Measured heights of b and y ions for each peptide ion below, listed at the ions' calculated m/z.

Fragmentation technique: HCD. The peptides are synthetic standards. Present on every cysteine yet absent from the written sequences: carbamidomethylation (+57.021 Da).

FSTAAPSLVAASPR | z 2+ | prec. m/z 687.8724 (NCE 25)
235.108   20 = b2
272.172   20 = y2
336.155   20 = b3
359.204   30 = y3
407.193   40 = b4
430.241   20 = y4
449.261   140 = y9++
478.230   100 = b5
484.780   50 = y10++
501.278   60 = y5
570.822   20 = y12++
600.346   50 = y6
713.430   20 = y7
800.462   30 = y8
897.515   1000 = y9
968.552   170 = y10
1039.589   70 = y11
1140.637   40 = y12

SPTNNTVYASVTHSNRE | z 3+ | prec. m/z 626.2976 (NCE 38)
148.060   140 = y1
185.092   430 = b2
286.140   110 = b3
304.162   40 = y2
321.651   330 = y5++
372.175   250 = y6++
400.183   50 = b4
418.204   120 = y3
421.709   50 = y7++
465.225   160 = y8++
500.744   170 = y9++
505.237   750 = y4
514.226   70 = b5
582.276   320 = y10++
615.273   80 = b6
631.810   100 = y11++
642.295   720 = y5
682.334   50 = y12++
714.342   110 = b7
730.344   20 = b14++
739.355   40 = y13++
743.343   1000 = y6
842.411   280 = y7
846.900   40 = y15++
877.405   30 = b8
929.444   680 = y8
948.442   30 = b9
1000.481   680 = y9
1163.544   770 = y10
1262.612   170 = y11
1363.660   60 = y12

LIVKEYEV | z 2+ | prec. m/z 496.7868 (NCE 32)
118.086   520 = y1
227.175   570 = b2
247.129   60 = y2
326.244   50 = b3
410.192   50 = y3
454.339   40 = b4
539.235   60 = y4
583.381   160 = b5
667.330   390 = y5
746.445   160 = b6
766.398   1000 = y6
875.487   150 = b7
879.482   130 = y7

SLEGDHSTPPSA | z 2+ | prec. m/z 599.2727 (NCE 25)
201.123   160 = b2
274.140   220 = y3
330.166   30 = b3
371.193   1000 = y4
462.707   140 = b9++
502.214   90 = b5
511.233   130 = b10++
554.749   120 = b11++
639.273   30 = b6
726.305   50 = b7
827.353   840 = b8
868.380   90 = y9
924.406   120 = b9
997.422   170 = y10

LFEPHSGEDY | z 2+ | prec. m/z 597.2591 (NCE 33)
182.081   440 = y1
261.160   390 = b2
297.108   120 = y2
390.202   40 = b3
570.204   90 = y5
707.263   550 = y6
711.346   30 = b6
804.316   1000 = y7
897.410   60 = b8
933.358   240 = y8
1012.437   130 = b9
1080.427   320 = y9

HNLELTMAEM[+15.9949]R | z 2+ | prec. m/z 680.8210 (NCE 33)
175.119   140 = y1
252.109   1000 = b2
322.154   120 = y2
365.193   200 = b3
451.197   30 = y3
494.236   200 = b4
522.234   50 = y4
607.320   80 = b5
612.292   10 = y10++
653.275   80 = y5
708.367   30 = b6
754.322   190 = y6
839.408   30 = b7
867.406   160 = y7
910.445   40 = b8
996.449   200 = y8
1039.488   40 = b9
1109.533   250 = y9
1223.576   230 = y10

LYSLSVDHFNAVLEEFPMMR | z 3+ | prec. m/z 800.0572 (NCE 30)
175.119   140 = y1
267.630   80 = y4++
277.155   350 = b2
364.187   200 = b3
534.253   800 = y4
624.306   90 = b11++
681.321   610 = y5
810.364   580 = y6
810.887   50 = y13++
868.400   50 = y14++
939.406   660 = y7
961.450   230 = y16++
1052.490   1000 = y8
1061.508   490 = y18++
1062.526   420 = b9
1151.559   80 = y9
1222.596   60 = y10
1247.605   400 = b11
1336.639   140 = y11
1346.674   190 = b12
1483.707   60 = y12

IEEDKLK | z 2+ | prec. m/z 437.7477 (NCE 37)
147.113   1000 = y1
243.134   230 = b2
260.197   230 = y2
388.292   230 = y3
503.319   230 = y4
615.298   310 = b5
632.361   260 = y5
761.404   570 = y6

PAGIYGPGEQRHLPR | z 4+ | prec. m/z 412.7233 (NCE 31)
169.097   110 = b2
175.119   120 = y1
226.119   300 = b3
261.661   20 = y4++
272.172   120 = y2
339.203   380 = b4
339.712   10 = y5++
363.869   520 = y9+++
382.876   70 = y10+++
385.256   50 = y3
403.741   250 = y6++
437.230   10 = y11+++
468.262   100 = y7++
496.773   1000 = y8++
502.266   70 = b5
522.315   90 = y4
545.299   780 = y9++
559.287   80 = b6
573.810   660 = y10++
655.342   190 = y11++
656.340   50 = b7
740.394   20 = y13++

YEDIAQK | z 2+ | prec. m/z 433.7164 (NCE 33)
147.113   1000 = y1
275.171   400 = y2
293.113   280 = b2
346.208   780 = y3
408.140   290 = b3
459.293   390 = y4
574.320   1000 = y5
703.362   950 = y6

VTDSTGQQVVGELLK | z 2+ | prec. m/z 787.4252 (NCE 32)
147.113   270 = y1
201.123   460 = b2
260.197   280 = y2
316.150   230 = b3
373.281   290 = y3
403.182   120 = b4
502.324   130 = y4
504.230   40 = b5
507.303   20 = y9++
559.345   1000 = y5
561.251   30 = b6
586.338   40 = y11++
629.854   20 = y12++
658.413   780 = y6
687.367   10 = y13++
689.310   60 = b7
737.891   20 = y14++
757.482   490 = y7
817.369   110 = b8
885.540   420 = y8
916.437   70 = b9
1013.599   170 = y9
1015.505   30 = b10
1070.620   840 = y10
1171.668   320 = y11
1201.570   10 = b12
1258.700   250 = y12
1373.727   330 = y13
1474.775   70 = y14

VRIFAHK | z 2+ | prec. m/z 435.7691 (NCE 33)
147.113   440 = y1
256.177   40 = b2
284.172   120 = y2
355.209   30 = y3
362.716   140 = b6++
516.329   110 = b4
587.366   1000 = b5
615.361   70 = y5
724.425   610 = b6

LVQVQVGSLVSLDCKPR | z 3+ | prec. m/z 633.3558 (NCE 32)
175.119   150 = y1
213.160   450 = b2
272.172   230 = y2
280.652   70 = y4++
341.218   500 = b3
394.708   30 = y6++
400.267   50 = y3
438.224   180 = y7++
440.287   60 = b4
487.758   170 = y8++
544.300   70 = y9++
560.297   390 = y4
568.345   70 = b5
587.816   90 = y10++
616.327   610 = y11++
665.861   510 = y12++
675.324   350 = y5
729.890   450 = y13++
779.424   590 = y14++
788.408   210 = y6
811.467   50 = b8
843.454   410 = y15++
875.440   1000 = y7
892.988   60 = y16++
974.509   420 = y8
1087.593   130 = y9
1174.625   110 = y10
1231.646   520 = y11
1330.715   210 = y12
1458.773   70 = y13